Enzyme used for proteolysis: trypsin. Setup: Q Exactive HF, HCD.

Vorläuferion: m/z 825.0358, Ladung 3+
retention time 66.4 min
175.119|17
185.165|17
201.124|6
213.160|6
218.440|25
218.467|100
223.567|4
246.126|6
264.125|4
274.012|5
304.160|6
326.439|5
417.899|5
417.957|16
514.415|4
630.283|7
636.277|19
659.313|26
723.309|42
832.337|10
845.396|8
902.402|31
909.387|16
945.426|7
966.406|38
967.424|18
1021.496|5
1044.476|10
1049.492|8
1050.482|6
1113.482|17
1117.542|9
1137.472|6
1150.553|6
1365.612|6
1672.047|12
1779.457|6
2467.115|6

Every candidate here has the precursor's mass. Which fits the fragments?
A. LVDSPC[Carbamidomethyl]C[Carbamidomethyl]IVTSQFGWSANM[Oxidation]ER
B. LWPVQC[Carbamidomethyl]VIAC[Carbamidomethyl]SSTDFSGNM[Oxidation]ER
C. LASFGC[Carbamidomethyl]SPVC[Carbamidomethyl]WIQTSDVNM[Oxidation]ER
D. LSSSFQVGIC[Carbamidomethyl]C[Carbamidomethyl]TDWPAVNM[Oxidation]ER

Option A. The matched b and y ions number 11 for A, 2 for B, 5 for C and 3 for D.

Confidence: 0.99
Peak identities:
175.119,y1
304.160,y2
636.277,y5
723.309,y6
909.387,y7
966.406,y8
1113.482,y9
213.160,b2
832.337,b7
945.426,b8
1044.476,b9
659.313,y6-64
1365.612,y12-64
185.165,a2